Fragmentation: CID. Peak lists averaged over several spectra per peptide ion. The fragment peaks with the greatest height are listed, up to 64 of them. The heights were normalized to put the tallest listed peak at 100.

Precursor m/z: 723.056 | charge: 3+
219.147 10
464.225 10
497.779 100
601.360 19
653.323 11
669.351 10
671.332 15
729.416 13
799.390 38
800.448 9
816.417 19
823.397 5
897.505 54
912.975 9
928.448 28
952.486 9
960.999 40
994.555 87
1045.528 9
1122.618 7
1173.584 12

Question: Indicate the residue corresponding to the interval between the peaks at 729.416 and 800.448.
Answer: The spacing of 71.032 matches alanine (A), whose residue mass is 71.037.

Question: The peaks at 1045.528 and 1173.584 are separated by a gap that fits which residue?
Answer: With a residue mass of 128.059, glutamine (Q) matches the gap of 128.056.

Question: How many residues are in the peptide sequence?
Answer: Its length is 19 residues.

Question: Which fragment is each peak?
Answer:
* 601.36 = y5
* 729.42 = y6 +Q
* 800.45 = y7 +A
* 897.51 = y8 +P
* 994.56 = y9 +P
* 497.78 = y9^2
* 1122.62 = y10 +Q
* 961.00 = y17^2
* 669.35 = b6
* 816.42 = b7 +F
* 1045.53 = b9 +TQ
* 1173.58 = b10 +Q
* 952.49 = y17-NH3^2
* 219.15 = a2
* 671.33 = int. PPLDFT

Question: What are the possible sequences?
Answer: VFPPLDFTQQPPAQELIAR
Certainty: 99%
Runners-up: n/a

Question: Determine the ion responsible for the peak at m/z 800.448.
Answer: m/z 800.448 = y7; the last 7 residues (AQELIAR), charge 1+.

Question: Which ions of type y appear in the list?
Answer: y5, y6, y7, y8, y9, y10 and y17.

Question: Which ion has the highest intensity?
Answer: m/z 497.779: y9^2, the last 9 residues (PPAQELIAR), charge 2+.